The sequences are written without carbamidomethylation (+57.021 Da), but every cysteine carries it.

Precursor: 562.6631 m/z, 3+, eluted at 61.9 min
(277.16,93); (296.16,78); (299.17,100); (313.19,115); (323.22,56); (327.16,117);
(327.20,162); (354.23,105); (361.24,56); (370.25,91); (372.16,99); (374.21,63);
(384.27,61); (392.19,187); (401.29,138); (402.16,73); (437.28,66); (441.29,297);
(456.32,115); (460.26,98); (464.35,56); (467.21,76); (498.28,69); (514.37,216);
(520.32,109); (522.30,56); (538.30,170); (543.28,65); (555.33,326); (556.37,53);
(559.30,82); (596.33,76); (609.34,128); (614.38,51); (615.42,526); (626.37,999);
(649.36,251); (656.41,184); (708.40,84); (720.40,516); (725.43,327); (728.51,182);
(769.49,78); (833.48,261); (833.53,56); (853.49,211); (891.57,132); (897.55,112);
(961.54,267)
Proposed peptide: KGAALNAVQIAEM(+15.99)LLK
ID confidence: 0.99
Not ruled out: -
Chemical formula: C74H132N20O22S | Monoisotopic mass: 1684.9546 Da | Precursor mass error: +7.6 ppm | Cleavages seen: 8 of 15 | Precursor neutral mass: 1684.967 Da | Order taken from the database: K1-L5, M13-K16
Explained peaks:
299.17 ALN internal
313.19 QIA internal
374.21 M(+15.99)LL internal
441.29 b_5
456.32 y_4-64
520.32 y_4
538.30 b_6-17
555.33 b_6
609.34 b_7-17
626.37 b_7
649.36 y_5
656.41 y_6-64
708.40 b_8-17
720.40 y_6
725.43 b_8
769.49 y_7-64
833.48 y_7
853.49 b_9
961.54 y_8

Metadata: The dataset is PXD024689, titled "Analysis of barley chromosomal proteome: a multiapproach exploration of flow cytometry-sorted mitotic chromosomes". Material from Hordeum vulgare was analysed. The study characterises the proteome of barley mitotic metaphase chromosomes purified by flow cytometric sorting, testing several nuclease-assisted protein extraction and peptide fractionation protocols. Enrichment of chromosomal proteins was assessed against the original root-tip homogenate and the chromosome-depleted fraction. Sample details: strain: Morex. Protease: trypsin. Measured on maXis.